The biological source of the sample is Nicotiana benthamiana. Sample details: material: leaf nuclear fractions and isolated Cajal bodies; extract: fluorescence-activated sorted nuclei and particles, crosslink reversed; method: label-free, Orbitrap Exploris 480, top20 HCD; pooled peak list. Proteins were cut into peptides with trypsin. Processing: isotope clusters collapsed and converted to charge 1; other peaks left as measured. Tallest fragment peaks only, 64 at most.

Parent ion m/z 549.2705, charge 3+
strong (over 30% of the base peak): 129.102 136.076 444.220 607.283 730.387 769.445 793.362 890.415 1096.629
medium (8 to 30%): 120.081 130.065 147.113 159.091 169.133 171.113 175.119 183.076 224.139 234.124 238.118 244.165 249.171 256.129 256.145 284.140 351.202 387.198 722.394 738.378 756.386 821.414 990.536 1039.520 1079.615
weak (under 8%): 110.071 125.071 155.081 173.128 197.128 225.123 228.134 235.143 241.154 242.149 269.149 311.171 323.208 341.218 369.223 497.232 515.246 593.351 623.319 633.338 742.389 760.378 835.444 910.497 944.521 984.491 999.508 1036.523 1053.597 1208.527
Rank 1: (ac)-AKPVSSGSPWYGPDR (favoured, 80%)
Precursor neutral mass: 1644.790 Da
Annotated peaks: {"immonium Y": 136.076, "int. GP": 155.081, "immonium W": 159.091, "int. PV-CO": 169.133, "y1": 175.119, "int. PV": 197.128, "b2-H2O": 224.139, "b2-NH3": 225.123, "b2": 242.149, "int. PW-CO": 256.145, "int. PW": 284.140, "y3": 387.198, "y4": 444.220, "int. PVSSGS": 515.246, "y5": 607.283, "b8-H2O": 738.378, "b8": 756.386, "y6": 793.362, "y7": 890.415, "b10": 1039.520, "y11": 1208.527}